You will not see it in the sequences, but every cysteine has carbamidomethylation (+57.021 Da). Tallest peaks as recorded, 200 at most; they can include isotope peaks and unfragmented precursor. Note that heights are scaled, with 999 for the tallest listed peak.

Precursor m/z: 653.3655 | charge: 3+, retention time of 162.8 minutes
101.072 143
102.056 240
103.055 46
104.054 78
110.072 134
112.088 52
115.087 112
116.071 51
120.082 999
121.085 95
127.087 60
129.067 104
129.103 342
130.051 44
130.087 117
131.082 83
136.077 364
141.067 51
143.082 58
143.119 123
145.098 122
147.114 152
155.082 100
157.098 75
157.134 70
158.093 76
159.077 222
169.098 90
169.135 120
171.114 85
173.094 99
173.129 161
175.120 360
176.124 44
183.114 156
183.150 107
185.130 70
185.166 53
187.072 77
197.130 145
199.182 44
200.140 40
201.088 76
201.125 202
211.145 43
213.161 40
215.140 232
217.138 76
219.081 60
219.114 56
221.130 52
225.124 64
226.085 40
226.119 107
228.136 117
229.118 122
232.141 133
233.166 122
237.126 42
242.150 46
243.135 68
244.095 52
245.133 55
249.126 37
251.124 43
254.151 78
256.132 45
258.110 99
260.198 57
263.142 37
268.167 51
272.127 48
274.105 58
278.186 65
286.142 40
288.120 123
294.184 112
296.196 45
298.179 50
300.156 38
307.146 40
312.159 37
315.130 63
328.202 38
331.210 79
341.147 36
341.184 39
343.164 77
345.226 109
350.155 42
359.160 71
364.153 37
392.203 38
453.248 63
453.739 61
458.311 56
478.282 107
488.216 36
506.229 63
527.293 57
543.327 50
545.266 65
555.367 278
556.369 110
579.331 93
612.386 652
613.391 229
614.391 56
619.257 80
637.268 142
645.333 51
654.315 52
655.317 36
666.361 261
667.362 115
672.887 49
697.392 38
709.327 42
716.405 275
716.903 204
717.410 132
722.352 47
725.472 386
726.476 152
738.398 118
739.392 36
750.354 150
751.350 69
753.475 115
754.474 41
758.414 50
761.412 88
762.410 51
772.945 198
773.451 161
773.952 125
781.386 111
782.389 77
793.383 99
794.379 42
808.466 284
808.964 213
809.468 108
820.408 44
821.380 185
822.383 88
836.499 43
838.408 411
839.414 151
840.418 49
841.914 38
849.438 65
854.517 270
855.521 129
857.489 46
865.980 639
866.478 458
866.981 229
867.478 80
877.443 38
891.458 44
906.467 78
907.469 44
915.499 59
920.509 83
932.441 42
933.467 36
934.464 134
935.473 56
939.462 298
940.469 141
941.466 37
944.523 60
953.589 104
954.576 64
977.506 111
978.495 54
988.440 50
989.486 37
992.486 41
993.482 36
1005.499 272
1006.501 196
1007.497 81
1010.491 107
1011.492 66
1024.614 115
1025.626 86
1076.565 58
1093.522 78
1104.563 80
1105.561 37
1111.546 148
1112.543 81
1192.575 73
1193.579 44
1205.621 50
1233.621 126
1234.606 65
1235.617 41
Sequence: no confident match

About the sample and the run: Organism(s): Candida albicans. Sample conditions: material: isolated mitochondria; extract: FASP trypsin digest. Protein digestion was performed with trypsin. For these measurements the instrument was LTQ Orbitrap Elite and fragmentation was done by HCD.